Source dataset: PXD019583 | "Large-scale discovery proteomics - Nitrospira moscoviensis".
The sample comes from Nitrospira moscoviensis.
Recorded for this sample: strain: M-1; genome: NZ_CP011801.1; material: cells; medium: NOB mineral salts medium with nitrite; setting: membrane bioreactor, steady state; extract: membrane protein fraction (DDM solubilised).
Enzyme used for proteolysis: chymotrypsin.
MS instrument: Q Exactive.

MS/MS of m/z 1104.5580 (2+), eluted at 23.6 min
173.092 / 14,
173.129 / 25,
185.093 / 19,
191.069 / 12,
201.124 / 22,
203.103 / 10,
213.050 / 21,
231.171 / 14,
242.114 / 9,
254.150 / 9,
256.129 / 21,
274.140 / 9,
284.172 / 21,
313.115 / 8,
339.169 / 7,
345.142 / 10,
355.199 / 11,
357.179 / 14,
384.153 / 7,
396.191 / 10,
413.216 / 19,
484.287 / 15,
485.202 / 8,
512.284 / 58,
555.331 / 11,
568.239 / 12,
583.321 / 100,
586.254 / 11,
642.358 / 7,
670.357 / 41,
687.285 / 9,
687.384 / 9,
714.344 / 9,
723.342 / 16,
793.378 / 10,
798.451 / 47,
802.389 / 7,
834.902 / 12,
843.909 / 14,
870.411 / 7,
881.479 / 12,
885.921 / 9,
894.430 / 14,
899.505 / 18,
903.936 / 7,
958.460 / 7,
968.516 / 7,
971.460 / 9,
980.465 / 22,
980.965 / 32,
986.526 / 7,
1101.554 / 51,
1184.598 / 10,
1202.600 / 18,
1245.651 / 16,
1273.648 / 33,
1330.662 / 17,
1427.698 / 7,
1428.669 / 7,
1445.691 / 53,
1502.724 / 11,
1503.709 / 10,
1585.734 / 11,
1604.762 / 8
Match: [+27.9949]-VREVASKTSDTAGDGTTTATVL (90%)
Modified residues: formylation on the N-terminus
Formula: C90H154N26O38
Calculated monoisotopic mass: 2207.0917 Da
Mass error: +4.4 ppm
Matched intensity: 81%
Source protein: Chaperonin GroEL (groEL, A0A0K2G9S5)
Ions assigned:
173.092 / 14 = internal-TA,
173.129 / 25 = internal-TV-CO,
185.093 / 19 = internal-TT-H2O,
191.069 / 12 = ?,
201.124 / 22 = internal-TV,
203.103 / 10 = internal-TT,
213.050 / 21 = ?,
231.171 / 14 = y2,
242.114 / 9 = ?,
254.150 / 9 = ?,
256.129 / 21 = internal-TTA-H2O,
274.140 / 9 = internal-TTA,
284.172 / 21 = b2,
313.115 / 8 = ?,
339.169 / 7 = ?,
345.142 / 10 = internal-DTAG,
355.199 / 11 = ?,
357.179 / 14 = ?,
384.153 / 7 = ?,
396.191 / 10 = b3-NH3,
413.216 / 19 = b3,
484.287 / 15 = a4,
485.202 / 8 = ?,
512.284 / 58 = b4,
555.331 / 11 = a5,
568.239 / 12 = ?,
583.321 / 100 = b5,
586.254 / 11 = ?,
642.358 / 7 = a6,
670.357 / 41 = b6,
687.285 / 9 = ?,
687.384 / 9 = ?,
714.344 / 9 = b14-H2O++,
723.342 / 16 = b14++,
793.378 / 10 = b16-H2O++,
798.451 / 47 = b7,
802.389 / 7 = b16++,
834.902 / 12 = ?,
843.909 / 14 = b17-H2O++,
870.411 / 7 = ?,
881.479 / 12 = b8-H2O,
885.921 / 9 = ?,
894.430 / 14 = b18-H2O++,
899.505 / 18 = b8,
903.936 / 7 = ?,
958.460 / 7 = ?,
968.516 / 7 = b9-H2O,
971.460 / 9 = ?,
980.465 / 22 = b20-H2O++,
980.965 / 32 = b20-NH3++,
986.526 / 7 = b9,
1101.554 / 51 = b10,
1184.598 / 10 = b11-H2O,
1202.600 / 18 = b11,
1245.651 / 16 = a12,
1273.648 / 33 = b12,
1330.662 / 17 = b13,
1427.698 / 7 = b14-H2O,
1428.669 / 7 = b14-NH3,
1445.691 / 53 = b14,
1502.724 / 11 = b15,
1503.709 / 10 = ?,
1585.734 / 11 = b16-H2O,
1604.762 / 8 = ?